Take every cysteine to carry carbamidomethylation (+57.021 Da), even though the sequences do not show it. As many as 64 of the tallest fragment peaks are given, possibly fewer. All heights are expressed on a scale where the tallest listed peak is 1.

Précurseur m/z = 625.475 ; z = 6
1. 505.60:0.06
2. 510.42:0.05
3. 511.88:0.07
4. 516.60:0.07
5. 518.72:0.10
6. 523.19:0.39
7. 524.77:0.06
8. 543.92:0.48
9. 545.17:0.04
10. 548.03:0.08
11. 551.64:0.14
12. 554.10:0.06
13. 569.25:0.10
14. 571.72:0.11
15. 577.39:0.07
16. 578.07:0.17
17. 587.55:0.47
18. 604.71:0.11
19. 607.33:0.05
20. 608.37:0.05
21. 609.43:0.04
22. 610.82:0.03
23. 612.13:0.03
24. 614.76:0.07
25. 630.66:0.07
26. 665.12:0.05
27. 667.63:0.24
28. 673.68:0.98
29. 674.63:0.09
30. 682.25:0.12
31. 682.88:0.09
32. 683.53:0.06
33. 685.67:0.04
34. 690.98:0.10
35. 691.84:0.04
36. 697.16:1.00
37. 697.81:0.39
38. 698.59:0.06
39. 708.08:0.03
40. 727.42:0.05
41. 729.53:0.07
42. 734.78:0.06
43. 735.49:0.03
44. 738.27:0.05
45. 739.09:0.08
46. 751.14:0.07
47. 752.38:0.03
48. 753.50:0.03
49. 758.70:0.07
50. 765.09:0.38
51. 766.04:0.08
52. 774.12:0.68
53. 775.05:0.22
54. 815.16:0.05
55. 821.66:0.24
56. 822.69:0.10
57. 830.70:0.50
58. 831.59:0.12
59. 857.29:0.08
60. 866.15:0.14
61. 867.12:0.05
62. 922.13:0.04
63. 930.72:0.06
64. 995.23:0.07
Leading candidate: ELLHIVGCHSSIEAIAEEMGAHPATSIEETGFRR (fairly confident)
Elemental formula: C160H255N47O53S2; Monoisotopic mass: 3746.8145 Da; Cleavages seen: 3 of 33; Order not shown by the fragments: E1-A14, E17-R34
Fragment ions: 673.68 [y18^3 or b12^2]; 697.16 [y19^3]; 774.12 [b14^2]; 830.70 [b15^2]; 866.15 [b16^2]

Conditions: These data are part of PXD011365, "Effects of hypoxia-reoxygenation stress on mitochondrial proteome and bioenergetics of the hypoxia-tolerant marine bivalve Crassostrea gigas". The sample material stems from Magallana gigas. Recorded for this sample: material: gill mitochondria; extract: phosphoprotein-enriched mitochondrial proteins. Peptides were generated by digestion with trypsin. Fragments were measured at unit resolution, so match them within 0.5 m/z.